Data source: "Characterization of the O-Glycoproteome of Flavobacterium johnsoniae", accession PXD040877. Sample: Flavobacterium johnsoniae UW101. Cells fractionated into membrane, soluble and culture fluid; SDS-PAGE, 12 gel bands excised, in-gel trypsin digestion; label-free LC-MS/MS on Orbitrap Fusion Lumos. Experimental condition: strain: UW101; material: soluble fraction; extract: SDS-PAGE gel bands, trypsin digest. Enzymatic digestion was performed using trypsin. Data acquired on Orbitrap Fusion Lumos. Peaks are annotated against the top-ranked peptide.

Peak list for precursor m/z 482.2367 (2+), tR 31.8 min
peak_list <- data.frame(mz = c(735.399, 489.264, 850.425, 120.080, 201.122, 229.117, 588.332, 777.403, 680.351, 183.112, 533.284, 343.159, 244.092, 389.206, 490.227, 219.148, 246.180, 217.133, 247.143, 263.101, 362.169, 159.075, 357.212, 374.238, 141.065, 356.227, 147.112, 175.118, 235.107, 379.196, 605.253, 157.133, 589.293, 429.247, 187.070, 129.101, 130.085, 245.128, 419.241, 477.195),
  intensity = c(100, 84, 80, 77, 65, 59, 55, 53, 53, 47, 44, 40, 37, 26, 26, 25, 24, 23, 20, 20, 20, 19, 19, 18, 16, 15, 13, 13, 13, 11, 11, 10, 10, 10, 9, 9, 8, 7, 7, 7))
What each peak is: y1 175.118 | y3 419.241 | y4 533.284 | y5 680.351 | y6 777.403 | y6++ 389.206 | b2 187.070 | a2 159.075 | imm. F 120.080
Interpretation: GEPFNLMR
Probability: 0.99
Monoisotopic mass: 962.4644 Da
Species: Flavobacterium johnsoniae
Precursor neutral mass: 962.459 Da
Residues whose order the peaks leave open: G1-E2, L6-M7